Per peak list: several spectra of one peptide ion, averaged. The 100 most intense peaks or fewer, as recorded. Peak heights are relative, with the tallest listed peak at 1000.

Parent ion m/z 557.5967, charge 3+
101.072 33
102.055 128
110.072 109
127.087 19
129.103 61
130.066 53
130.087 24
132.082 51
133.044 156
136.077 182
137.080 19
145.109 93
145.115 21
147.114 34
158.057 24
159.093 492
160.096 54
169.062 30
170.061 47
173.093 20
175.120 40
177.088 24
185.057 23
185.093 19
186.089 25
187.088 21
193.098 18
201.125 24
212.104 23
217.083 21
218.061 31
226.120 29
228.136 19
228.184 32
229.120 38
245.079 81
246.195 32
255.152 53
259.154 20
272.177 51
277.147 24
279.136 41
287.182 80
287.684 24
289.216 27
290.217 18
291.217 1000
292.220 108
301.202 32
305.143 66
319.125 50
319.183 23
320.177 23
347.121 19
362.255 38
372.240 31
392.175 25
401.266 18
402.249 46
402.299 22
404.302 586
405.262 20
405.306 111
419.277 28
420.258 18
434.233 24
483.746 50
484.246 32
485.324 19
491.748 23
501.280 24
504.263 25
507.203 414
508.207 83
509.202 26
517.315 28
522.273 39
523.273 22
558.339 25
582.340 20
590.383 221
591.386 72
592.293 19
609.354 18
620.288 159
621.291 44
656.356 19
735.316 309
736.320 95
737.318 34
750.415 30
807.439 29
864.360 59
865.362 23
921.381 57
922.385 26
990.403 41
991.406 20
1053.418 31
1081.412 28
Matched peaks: [(291.217, "y1+"), (404.302, "y2+"), (590.383, "y3+"), (750.415, "y4+"), (807.439, "y5+"), (305.143, "b1+"), (392.175, "b2+"), (507.203, "b3+"), (620.288, "b4+"), (735.316, "b5+"), (864.360, "b6+"), (921.381, "b7+"), (1081.412, "b8+"), (287.182, "y3-NH3++"), (277.147, "a1+"), (592.293, "a4+"), (1053.418, "a8+"), (201.125, "int(DI-CO)"), (217.083, "int(DE-CO)"), (218.061, "int(GC(cam))"), (229.120, "int(DI)"), (245.079, "int(DE)"), (319.125, "int(C(cam)W-CO)"), (347.121, "int(C(cam)W)"), (102.055, "Imm-E"), (133.044, "Imm-C(cam)"), (159.093, "Imm-W"), (145.109, "cleaved tag"), (160.096, "Imm-W iso1"), (287.684, "y3-NH3++ iso1"), (292.220, "y1+ iso1"), (405.306, "y2+ iso1"), (508.207, "b3+ iso1"), (509.202, "b3+ iso2"), (591.386, "y3+ iso1"), (621.291, "b4+ iso1"), (736.320, "b5+ iso1"), (737.318, "b5+ iso2"), (865.362, "b6+ iso1"), (922.385, "b7+ iso1")]
Likeliest peptide: (itraq4)-C(cam)SDIDEGC(cam)WIK(itraq4) [0.99]
Modified residues: an iTRAQ 4-plex tag on the N-terminus, carbamidomethylation on C1, carbamidomethylation on C8 and an iTRAQ 4-plex tag on K11; Theoretical neutral mass: 1669.7684 Da; Explained intensity: 72%; Cleavages seen: 10 of 10

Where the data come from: Species sampled: Plasmodium falciparum. Fragmented using HCD.